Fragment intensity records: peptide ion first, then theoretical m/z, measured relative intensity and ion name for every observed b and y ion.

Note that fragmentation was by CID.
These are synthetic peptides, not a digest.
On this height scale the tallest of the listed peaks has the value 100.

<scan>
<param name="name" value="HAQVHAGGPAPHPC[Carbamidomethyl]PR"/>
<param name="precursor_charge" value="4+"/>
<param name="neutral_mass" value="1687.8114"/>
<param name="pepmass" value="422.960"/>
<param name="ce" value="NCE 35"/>
<mzs>209.103 215.447 216.605 255.127 265.131 272.172 287.148 309.491 311.157 322.667 330.164 333.661 337.162 349.171 351.178 372.850 379.688 382.187 387.528 417.706 428.215 432.202 436.230 451.560 463.733 466.232 473.223 494.743 512.260 517.925 523.253 529.255 558.772 573.289 580.789 627.301 666.314 758.369 763.367 926.459</mzs>
<intensities>9 3 1 3 43 9 65 2 2 19 2 1 6 1 4 7 14 12 27 6 2 7 21 3 77 8 4 10 41 29 63 82 100 7 24 3 3 1 9 5</intensities>
<ann>"b2" "b6^3+" "y3^2+" "y6^3+" "y4^2+" "y2" "b5^2+" "b10^3+" "y8^3+" "b6^2+" "y9^3+" "y5^2+" "b3" "y10^3+" "b7^2+" "y11^3+" "b8^2+" "y6^2+" "b12^3+" "y7^2+" "b9^2+" "y3" "b4" "y13^3+" "b10^2+" "y8^2+" "b14^3+" "y9^2+" "b11^2+" "y15^3+" "y10^2+" "y4" "y11^2+" "b5" "b12^2+" "y12^2+" "y5" "b8" "y6" "b10"</ann>
</scan>

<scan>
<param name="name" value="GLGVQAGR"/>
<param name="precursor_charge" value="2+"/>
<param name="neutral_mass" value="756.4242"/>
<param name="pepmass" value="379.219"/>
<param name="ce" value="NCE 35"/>
<mzs>171.113 175.119 216.122 228.134 232.140 265.656 294.167 303.178 327.203 350.709 431.236 455.261 526.298 530.305 583.320 587.326</mzs>
<intensities>28 21 3 16 12 5 27 24 51 7 87 12 8 26 16 100</intensities>
<ann>"b2" "y1" "y4^2+" "b3" "y2" "y5^2+" "y6^2+" "y3" "b4" "y7^2+" "y4" "b5" "b6" "y5" "b7" "y6"</ann>
</scan>

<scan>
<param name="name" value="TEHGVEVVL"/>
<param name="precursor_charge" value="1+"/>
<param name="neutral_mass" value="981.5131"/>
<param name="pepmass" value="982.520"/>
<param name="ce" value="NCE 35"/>
<mzs>368.156 425.178 524.246 653.289 752.357 851.426</mzs>
<intensities>1 3 12 18 83 100</intensities>
<ann>"b3" "b4" "b5" "b6" "b7" "b8"</ann>
</scan>

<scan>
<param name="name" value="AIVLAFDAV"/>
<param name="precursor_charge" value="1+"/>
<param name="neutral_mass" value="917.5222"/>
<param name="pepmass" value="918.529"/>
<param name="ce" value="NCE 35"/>
<mzs>284.197 397.281 468.318 522.256 615.386 635.340 730.413 734.408 801.451 847.492</mzs>
<intensities>1 2 11 4 15 8 32 3 100 1</intensities>
<ann>"b3" "b4" "b5" "y5" "b6" "y6" "b7" "y7" "b8" "y8"</ann>
</scan>

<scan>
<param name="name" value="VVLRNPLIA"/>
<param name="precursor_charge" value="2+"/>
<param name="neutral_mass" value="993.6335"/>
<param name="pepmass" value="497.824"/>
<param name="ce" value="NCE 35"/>
<mzs>199.144 203.139 396.758 413.276 453.300 582.372 792.509 796.504</mzs>
<intensities>2 6 19 2 100 2 22 4</intensities>
<ann>"b2" "y2" "b7^2+" "y4" "b8^2+" "b5" "b7" "y7"</ann>
</scan>

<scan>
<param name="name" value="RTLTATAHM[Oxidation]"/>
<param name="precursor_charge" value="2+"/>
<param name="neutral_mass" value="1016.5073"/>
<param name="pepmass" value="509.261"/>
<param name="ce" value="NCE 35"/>
<mzs>166.053 303.112 358.208 371.240 374.149 426.738 431.210 472.288 475.197 543.325 546.234 644.373 647.282 715.410 760.366 852.469 861.413</mzs>
<intensities>8 27 1 3 8 100 2 4 6 7 3 14 3 89 1 27 4</intensities>
<ann>"y1" "y2" "b7^2+" "b3" "y3" "b8^2+" "y8^2+" "b4" "y4" "b5" "y5" "b6" "y6" "b7" "y7" "b8" "y8"</ann>
</scan>

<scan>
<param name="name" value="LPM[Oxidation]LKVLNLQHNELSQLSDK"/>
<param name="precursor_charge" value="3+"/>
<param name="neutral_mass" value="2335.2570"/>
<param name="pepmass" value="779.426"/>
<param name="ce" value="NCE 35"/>
<mzs>262.140 349.172 358.180 462.256 463.281 471.264 519.823 583.852 585.791 590.314 599.359 649.820 652.381 677.346 698.427 706.362 709.403 763.384 773.924 790.430 811.511 819.926 830.466 869.460 873.982 919.473 925.554 933.508 938.011 990.050 994.554 1033.516 1038.070 1038.638 1063.567 1095.583 1112.094 1166.697 1170.575 1298.634</mzs>
<intensities>5 11 8 16 5 8 5 5 54 5 16 8 22 38 19 24 100 24 5 22 14 24 16 57 11 22 19 43 11 30 19 54 8 19 59 27 3 19 30 5</intensities>
<ann>"y2" "y3" "b3" "y4" "b8^2+" "b4" "b9^2+" "b10^2+" "y10^2+" "y5" "b5" "y11^2+" "b11^2+" "y6" "b6" "y12^2+" "b12^2+" "y13^2+" "b13^2+" "y7" "b7" "y14^2+" "b14^2+" "y15^2+" "b15^2+" "y8" "b8" "y16^2+" "b16^2+" "y17^2+" "b17^2+" "y9" "b18^2+" "b9" "y18^2+" "b19^2+" "y19^2+" "b10" "y10" "y11"</ann>
</scan>

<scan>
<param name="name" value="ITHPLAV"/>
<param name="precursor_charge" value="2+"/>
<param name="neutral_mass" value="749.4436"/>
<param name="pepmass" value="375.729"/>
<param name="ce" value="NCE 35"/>
<mzs>118.086 189.123 215.139 281.671 302.207 317.190 352.198 399.260 536.319 562.335 633.372 637.367</mzs>
<intensities>20 16 9 2 1 25 36 17 21 31 100 5</intensities>
<ann>"y1" "y2" "b2" "b5^2+" "y3" "b6^2+" "b3" "y4" "y5" "b5" "b6" "y6"</ann>
</scan>

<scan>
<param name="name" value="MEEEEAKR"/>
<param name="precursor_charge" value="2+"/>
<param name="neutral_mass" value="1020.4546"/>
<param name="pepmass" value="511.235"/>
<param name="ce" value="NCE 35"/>
<mzs>175.119 261.090 303.214 374.251 381.193 390.133 424.179 445.714 503.294 519.176 632.336 648.218 719.255 761.379 847.350 890.421</mzs>
<intensities>19 34 6 23 34 17 4 30 100 4 45 6 4 100 4 26</intensities>
<ann>"y1" "b2" "y2" "y3" "y6^2+" "b3" "b7^2+" "y7^2+" "y4" "b4" "y5" "b5" "b6" "y6" "b7" "y7"</ann>
</scan>

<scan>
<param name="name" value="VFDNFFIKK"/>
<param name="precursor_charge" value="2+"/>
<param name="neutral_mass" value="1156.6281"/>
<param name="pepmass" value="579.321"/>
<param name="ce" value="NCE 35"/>
<mzs>247.144 275.208 362.171 388.292 398.739 456.253 476.214 529.787 535.360 623.282 682.429 770.351 796.472 883.435 911.499 1011.530 1058.567</mzs>
<intensities>17 11 14 7 10 33 3 85 20 6 14 5 39 7 100 3 14</intensities>
<ann>"b2" "y2" "b3" "y3" "y6^2+" "y7^2+" "b4" "y8^2+" "y4" "b5" "y5" "b6" "y6" "b7" "y7" "b8" "y8"</ann>
</scan>

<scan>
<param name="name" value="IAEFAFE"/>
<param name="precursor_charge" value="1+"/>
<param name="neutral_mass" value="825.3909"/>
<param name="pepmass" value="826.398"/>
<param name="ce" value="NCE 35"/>
<mzs>295.129 314.171 366.166 461.239 513.234 532.277 642.277 679.345 713.314</mzs>
<intensities>6 4 4 13 11 54 9 100 2</intensities>
<ann>"y2" "b3" "y3" "b4" "y4" "b5" "y5" "b6" "y6"</ann>
</scan>

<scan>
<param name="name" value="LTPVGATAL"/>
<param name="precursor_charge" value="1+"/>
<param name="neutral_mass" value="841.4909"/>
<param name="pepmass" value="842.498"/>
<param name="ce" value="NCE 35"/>
<mzs>411.260 432.245 468.282 539.319 628.366 640.366 711.404 729.414</mzs>
<intensities>2 4 2 11 100 16 45 2</intensities>
<ann>"b4" "y5" "b5" "b6" "y7" "b7" "b8" "y8"</ann>
</scan>